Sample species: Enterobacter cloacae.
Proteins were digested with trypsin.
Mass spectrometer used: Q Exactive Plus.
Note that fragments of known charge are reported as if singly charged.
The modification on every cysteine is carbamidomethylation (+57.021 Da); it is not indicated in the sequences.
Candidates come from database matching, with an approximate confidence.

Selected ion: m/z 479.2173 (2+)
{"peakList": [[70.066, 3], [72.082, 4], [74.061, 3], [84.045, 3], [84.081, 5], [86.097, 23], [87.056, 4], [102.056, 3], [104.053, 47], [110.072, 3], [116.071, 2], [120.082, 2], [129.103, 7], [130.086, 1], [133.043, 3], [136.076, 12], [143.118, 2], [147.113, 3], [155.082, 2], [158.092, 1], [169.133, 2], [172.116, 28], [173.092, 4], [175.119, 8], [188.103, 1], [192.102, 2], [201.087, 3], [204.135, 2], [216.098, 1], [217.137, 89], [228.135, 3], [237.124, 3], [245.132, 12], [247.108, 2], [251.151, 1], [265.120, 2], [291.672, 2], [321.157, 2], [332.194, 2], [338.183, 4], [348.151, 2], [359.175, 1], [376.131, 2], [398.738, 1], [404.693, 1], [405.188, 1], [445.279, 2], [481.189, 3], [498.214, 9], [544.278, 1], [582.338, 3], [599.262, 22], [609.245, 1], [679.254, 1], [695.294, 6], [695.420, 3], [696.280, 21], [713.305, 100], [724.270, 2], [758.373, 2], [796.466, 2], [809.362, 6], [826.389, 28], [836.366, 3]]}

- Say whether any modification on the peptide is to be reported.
  No.

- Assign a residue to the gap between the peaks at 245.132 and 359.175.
  A difference of 114.043 is observed; it matches asparagine (N), residue mass 114.043.

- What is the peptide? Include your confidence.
  #1 MLNTCYR (high)

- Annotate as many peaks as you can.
  74.061	T immonium
86.097	L/I immonium
87.056	N immonium
104.053	M immonium
133.043	C(cam) immonium
136.076	Y immonium
158.092	y1-17
175.119	y1
188.103	internal-NT-28
216.098	internal-NT
217.137	a2
228.135	internal-LN
245.132	b2
321.157	y2-17
338.183	y2
348.151	y5-18^2+
359.175	b3
376.131	internal-NTC
404.693	y6-18^2+
405.188	y6-17^2+
481.189	y3-17
498.214	y3
599.262	y4
695.294	y5-18
696.280	y5-17
713.305	y5
809.362	y6-17
826.389	y6

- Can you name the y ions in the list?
  y1, y2, y3, y4, y5 and y6.

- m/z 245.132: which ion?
  m/z 245.132 is assigned as b2, that is, the first 2 residues (ML), charge 1+.

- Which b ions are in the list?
  b2 and b3.

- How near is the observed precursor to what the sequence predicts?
  The deviation from the calculated m/z of 479.2177 is -0.8 ppm.